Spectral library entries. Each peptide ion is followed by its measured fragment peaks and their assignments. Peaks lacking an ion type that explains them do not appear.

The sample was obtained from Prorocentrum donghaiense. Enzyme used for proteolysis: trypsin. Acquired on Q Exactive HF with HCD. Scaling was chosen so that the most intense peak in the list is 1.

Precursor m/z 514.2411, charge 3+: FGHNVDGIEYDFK
102.055;0.22[imm(E)] 110.071;0.39[imm(H)] 120.081;1.00[imm(F)] 129.102;0.41[y1-H2O]
130.086;0.24[y1-NH3] 136.075;0.24[imm(Y)] 143.118;0.18[int(GI-CO)] 147.113;0.39[y1]
171.113;0.05[int(GI)] 177.102;0.05[a2] 195.086;0.06[int(GH)] 205.097;0.04[b2]
215.138;0.05[int(IE-CO)] 243.133;0.05[int(IE)] 252.107;0.04[int(HN)] 276.167;0.07[y2-H2O]
279.099;0.06[int(YD)] 294.180;0.62[y2] 342.156;0.06[b3] 390.127;0.05[int(EYD-H2O)]
408.140;0.05[int(EYD)] 409.205;0.15[y3] 456.198;0.07[b4] 555.268;0.06[b5]
572.268;0.14[y4] 683.299;0.17[y5-H2O] 701.317;0.22[y5] 727.313;0.20[b7]
Conf.: confident

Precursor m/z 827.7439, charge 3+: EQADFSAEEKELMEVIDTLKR
102.055;0.27[a1] 104.053;0.15[imm(M)] 120.081;0.23[imm(F)] 159.076;0.05[int(SA)]
175.119;0.35[y1] 187.071;0.03[int(AD)] 201.087;0.05[int(AE)] 201.122;0.05[int(EV-CO)]
229.118;0.05[int(EV)] 230.113;0.04[a2] 235.106;0.06[int(FS)] 240.097;1.00[b2-H2O]
240.132;0.10[int(EK-H2O)] 258.108;0.31[b2] 258.143;0.06[int(EK)] 261.089;0.08[int(ME)]
263.102;0.04[int(DF)] 288.118;0.04[int(SAE)] 303.214;0.07[y2] 311.134;0.32[b3-H2O]
329.145;0.04[b3] 369.176;0.04[int(EEK-H2O)] 387.185;0.04[int(EEK)] 416.295;0.05[y3]
417.162;0.07[int(SAEE)] 426.161;0.43[b4-H2O] 517.345;0.41[y4] 573.230;0.10[b5-H2O]
632.372;0.38[y5] 745.454;0.47[y6] 844.524;0.30[y7] 945.986;0.05[y16^2]
973.567;0.35[y8] 1019.526;0.04[y17^2] 1104.607;0.33[y9] 1112.557;0.06[y19^2]
1217.687;0.18[y10] 1246.524;0.08[b11-H2O] 1346.726;0.17[y11] 1359.601;0.05[b12-H2O]
1474.819;0.06[y12] 1603.865;0.04[y13]
Conf.: confident

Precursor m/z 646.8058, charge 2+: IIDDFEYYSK
102.055;0.02[imm(E)] 120.081;0.22[imm(F)] 129.102;0.15[y1-H2O] 130.086;0.06[y1-NH3]
136.076;0.09[imm(Y)] 147.112;0.16[y1] 199.180;1.00[a2] 201.123;0.03[int(ID-CO)]
216.133;0.02[y2-H2O] 227.175;0.13[b2] 229.117;0.02[int(ID)] 234.145;0.16[y2]
277.117;0.10[int(FE)] 378.127;0.12[int(DDF)] 392.146;0.03[int(DFE)] 397.207;0.23[y3]
440.179;0.03[int(FEY)] 507.172;0.18[int(DDFE)] 560.272;0.15[y4] 689.307;0.04[y5]
836.372;0.07[y6] 951.399;0.06[y7] 1048.414;0.03[y8-H2O] 1066.430;0.22[y8]
1179.517;0.07[y9]
Conf.: confident

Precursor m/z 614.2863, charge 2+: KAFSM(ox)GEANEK
102.055;0.03[imm(E)] 120.081;0.16[imm(F)] 129.102;1.00[y1-H2O] 130.087;0.15[y1-NH3]
147.113;0.31[y1] 183.111;0.02[b2-NH3] 200.139;0.10[b2] 258.144;0.04[y2-H2O]
276.153;0.03[y2] 329.193;0.04[b3-H2O] 461.232;0.08[y4] 582.287;0.04[p-CH4SO^2]
647.297;0.04[y6] 730.335;0.03[y7-CH4SO] 881.374;0.04[y8] 1028.436;0.10[y9]
1035.467;0.04[y10-CH4SO]
Conf.: confident